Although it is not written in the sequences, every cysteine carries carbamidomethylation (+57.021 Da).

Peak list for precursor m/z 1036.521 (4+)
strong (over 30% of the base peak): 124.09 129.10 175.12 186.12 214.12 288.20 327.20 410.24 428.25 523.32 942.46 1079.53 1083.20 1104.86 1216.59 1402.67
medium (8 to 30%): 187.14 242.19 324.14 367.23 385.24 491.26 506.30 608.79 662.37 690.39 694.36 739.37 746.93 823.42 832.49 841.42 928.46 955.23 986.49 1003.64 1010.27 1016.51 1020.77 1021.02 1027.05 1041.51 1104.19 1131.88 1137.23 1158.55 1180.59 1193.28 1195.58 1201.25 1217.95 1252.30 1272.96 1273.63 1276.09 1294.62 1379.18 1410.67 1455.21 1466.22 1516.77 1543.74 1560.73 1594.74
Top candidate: (+42.01)-GILTLKYPMEHGIITNWDDMEKIWHHTFYNELR
Estimated probability: 85%
Mods: acetylation on the N-terminus
Intensity explained: 26%
Bond coverage: 9 of 32
Neutral mass: 4142.055 Da
Annotated peaks:
175.12  y(1)
288.20  y(2)
694.36  y(5)
841.42  y(6)
942.46  y(7)
1079.53  y(8)
1216.59  y(9)
608.79  y(9)^2+
1402.67  y(10)
1104.86  y(26)^3+
823.42  y(6)-H2O
1455.21  b(24)-H2O^2+
385.24  GIIT internal
506.30  TLKY internal

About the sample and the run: Organism: Homo sapiens. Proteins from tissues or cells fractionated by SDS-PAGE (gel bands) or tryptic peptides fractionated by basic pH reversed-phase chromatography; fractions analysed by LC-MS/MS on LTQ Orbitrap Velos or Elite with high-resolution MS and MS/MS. The sample: clinical group: histologically normal; time: fetal; material: ovary; extract: basic reversed-phase peptide fractionation; method: basic reversed-phase fractionation, LTQ Orbitrap Elite; fraction: 02. Digestion was done with trypsin. The experiment used HCD for fragmentation.